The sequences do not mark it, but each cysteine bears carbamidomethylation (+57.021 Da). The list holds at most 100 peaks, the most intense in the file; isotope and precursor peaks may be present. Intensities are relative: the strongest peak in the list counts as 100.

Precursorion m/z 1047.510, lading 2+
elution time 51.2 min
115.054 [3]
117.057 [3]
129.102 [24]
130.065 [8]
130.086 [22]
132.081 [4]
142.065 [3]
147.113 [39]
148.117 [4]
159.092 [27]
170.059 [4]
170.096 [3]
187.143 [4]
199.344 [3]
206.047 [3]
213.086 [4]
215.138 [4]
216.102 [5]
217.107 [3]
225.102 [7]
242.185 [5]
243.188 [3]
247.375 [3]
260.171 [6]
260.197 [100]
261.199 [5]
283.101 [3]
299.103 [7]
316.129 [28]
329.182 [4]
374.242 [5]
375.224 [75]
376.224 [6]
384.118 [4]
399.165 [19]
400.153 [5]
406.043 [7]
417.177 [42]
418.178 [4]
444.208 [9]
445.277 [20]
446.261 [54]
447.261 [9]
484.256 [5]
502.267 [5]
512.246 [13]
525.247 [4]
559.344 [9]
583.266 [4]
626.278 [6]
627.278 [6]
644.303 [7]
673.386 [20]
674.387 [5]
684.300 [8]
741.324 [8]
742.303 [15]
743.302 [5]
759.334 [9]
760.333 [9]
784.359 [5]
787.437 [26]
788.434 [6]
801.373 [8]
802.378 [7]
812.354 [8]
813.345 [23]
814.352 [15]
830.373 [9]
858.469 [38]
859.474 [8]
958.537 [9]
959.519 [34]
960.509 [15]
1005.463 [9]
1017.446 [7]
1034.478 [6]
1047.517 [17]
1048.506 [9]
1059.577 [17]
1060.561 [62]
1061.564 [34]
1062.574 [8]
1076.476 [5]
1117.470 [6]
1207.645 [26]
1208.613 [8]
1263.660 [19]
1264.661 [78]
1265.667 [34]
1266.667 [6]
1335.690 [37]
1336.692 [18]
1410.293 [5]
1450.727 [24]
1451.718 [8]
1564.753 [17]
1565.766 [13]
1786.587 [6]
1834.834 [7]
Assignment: WETLNDAGFTTANNIAN(deam)LK
Match confidence: 99%
Other candidates: -
Molecular formula: C92H140N24O32; Calculated monoisotopic mass: 2093.0065 Da; Source protein: Cyclin-dependent kinase 2-interacting protein (CINP, Q9BW66); Protein positions: 37-55; Measured neutral mass: 2093.005 Da
Ions assigned:
mz,ion
129.102,y1-18
130.086,y1-17
147.113,y1
148.117,y1 M+1
159.092,imm(W)
187.143,int(TL-28)
215.138,int(TL)
242.185,y2-18
260.197,y2
261.199,y2 M+1
316.129,b2
329.182,int(TLN)
375.224,y3
376.224,y3 M+1
399.165,b3-18
417.177,b3
418.178,b3 M+1
444.208,int(TLND)
446.261,y4
447.261,y4 M+1
512.246,b4-18
559.344,y5
627.278,b5-17
644.303,b5
673.386,y6
674.387,y6 M+1
741.324,b6-18
742.303,b6-17
743.302,b6-17 M+1
759.334,b6
760.333,b6 M+1
787.437,y7
788.434,y7 M+1
802.378,a7
812.354,b7-18
813.345,b7-17
814.352,b7-17 M+1
830.373,b7
858.469,y8
859.474,y8 M+1
959.519,y9
1017.446,b9-17
1047.517,parent^2
1060.561,y10
1061.564,y10 M+1
1062.574,y10 M+2
1207.645,y11
1264.661,y12
1265.667,y12 M+1
1266.667,y12 M+2
1335.690,y13
1336.692,y13 M+1
1450.727,y14
1451.718,y14 M+1
1564.753,y15
1565.766,y15 M+1
1834.834,b17

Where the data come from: The sample was taken from Homo sapiens. Protease for the digest: trypsin. MS/MS fragmentation: HCD.